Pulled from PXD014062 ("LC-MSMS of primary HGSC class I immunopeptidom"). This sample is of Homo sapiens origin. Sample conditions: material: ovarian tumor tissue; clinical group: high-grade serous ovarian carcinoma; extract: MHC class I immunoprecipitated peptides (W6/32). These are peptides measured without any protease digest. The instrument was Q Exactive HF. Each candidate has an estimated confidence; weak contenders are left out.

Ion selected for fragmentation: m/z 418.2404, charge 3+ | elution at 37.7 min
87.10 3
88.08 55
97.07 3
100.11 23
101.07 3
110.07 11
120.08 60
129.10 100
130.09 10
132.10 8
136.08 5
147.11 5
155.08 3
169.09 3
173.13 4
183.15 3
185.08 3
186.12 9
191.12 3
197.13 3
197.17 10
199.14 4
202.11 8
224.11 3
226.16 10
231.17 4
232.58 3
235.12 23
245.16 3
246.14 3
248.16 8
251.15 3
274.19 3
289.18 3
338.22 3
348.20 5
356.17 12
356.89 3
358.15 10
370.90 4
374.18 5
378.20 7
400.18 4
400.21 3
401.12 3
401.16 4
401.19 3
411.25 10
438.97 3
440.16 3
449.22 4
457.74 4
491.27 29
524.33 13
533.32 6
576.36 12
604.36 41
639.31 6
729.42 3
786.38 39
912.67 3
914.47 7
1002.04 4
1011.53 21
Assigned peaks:
mz,ion
120.08,imm. F
129.10,y1-H2O
130.09,y1-NH3
147.11,y1
378.20,y4
457.74,y8(2+)
639.31,y6
786.38,y7
914.47,y8
1011.53,y9
Peptide candidates:
* KLPKFNFSGSK | 99%
Elemental formula: C59H93N15O15; Protein: Neuroblast differentiation-associated protein AHNAK (AHNAK, Q09666); Protein's organism: Homo sapiens; Precursor neutral mass: 1251.699 Da